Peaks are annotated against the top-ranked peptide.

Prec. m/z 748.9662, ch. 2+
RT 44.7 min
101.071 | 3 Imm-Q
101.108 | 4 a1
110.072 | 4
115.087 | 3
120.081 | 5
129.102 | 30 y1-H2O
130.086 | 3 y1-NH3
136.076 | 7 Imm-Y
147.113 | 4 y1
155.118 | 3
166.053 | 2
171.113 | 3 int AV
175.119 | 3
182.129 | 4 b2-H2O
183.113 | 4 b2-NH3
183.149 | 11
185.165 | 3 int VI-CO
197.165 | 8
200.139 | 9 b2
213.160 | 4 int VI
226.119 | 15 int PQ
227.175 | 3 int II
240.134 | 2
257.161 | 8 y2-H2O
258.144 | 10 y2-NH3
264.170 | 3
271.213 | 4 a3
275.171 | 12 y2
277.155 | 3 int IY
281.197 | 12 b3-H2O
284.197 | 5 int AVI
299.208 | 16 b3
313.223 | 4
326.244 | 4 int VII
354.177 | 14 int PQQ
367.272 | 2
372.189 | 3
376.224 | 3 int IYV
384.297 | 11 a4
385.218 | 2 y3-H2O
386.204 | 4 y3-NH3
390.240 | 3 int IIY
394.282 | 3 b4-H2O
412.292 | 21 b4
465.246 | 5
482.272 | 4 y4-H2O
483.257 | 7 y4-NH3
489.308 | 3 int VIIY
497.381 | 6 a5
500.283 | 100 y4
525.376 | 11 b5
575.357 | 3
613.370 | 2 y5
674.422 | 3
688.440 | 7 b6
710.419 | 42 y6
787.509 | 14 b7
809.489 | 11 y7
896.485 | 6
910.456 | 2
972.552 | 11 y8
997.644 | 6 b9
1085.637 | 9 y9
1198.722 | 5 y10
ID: KAVIIYVPIPQQK
Confidence in the match: 99%
Lower-ranked matches: none in contention
Mods: none | Chemical formula: C72H121N17O17 | Mass error: +3.5 ppm | Share of listed intensity explained: 87% | Backbone bonds with an ion: 10 of 12 | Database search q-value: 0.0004 | Precursor neutral mass: 1495.918 Da | Order not fixed by the main ion series: K1-A2, P10-Q11

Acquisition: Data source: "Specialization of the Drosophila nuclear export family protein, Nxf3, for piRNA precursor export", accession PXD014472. Biological source: Drosophila melanogaster. The sample: strain: w1118; material: ovary; genotype: wild type (control); time: 3-5 days old; treatment: Nxf3 immunoprecipitation; extract: anti-Nxf3 immunoprecipitate, on-bead trypsin digest. The digest was prepared with trypsin. Instrument: Q Exactive HF, HCD.